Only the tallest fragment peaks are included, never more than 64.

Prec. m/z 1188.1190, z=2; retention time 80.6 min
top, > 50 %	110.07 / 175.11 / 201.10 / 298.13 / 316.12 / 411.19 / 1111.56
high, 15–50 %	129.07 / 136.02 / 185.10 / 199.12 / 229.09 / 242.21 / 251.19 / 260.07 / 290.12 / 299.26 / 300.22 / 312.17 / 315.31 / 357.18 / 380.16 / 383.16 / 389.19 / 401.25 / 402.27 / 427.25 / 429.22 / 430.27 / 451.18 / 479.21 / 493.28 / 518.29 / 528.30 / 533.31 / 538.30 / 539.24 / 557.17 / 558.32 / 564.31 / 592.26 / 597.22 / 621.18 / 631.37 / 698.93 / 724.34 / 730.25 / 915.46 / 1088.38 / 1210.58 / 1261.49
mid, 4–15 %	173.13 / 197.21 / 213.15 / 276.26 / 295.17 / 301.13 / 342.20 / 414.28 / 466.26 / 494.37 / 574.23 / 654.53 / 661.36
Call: VTDYLQMGQEVPVK[+57.0215]VLEVDR 90%
Modified residues: carbamidomethylation on K14
Calculated monoisotopic mass: 2374.2202 Da
Mass error: +1.3 ppm
Cleavages seen: 13 of 19
Residues the ladder does not order: V1-T2, Q6-E10, P12-V13
Peak assignments:
mz,ion
136.02,Y immonium
173.13,a_2
175.11,y_1
201.10,b_2
290.12,y_2
298.13,b_3-H2O
316.12,b_3
389.19,y_3
451.18,a_4
479.21,b_4
518.29,y_4
564.31,a_5
574.23,b_5-H2O
592.26,b_5
631.37,y_5
730.25,y_6
915.46,y_7
1111.56,y_9
1210.58,y_10

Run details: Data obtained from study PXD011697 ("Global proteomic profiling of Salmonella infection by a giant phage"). In terms of species, the sample is from Salmonella phage SPN3US. The sample: material: cells; medium: M9CA medium with glucose. Protease for the digest: trypsin. The instrument used was Orbitrap Fusion Lumos. Fragment tolerance: 0.5 m/z.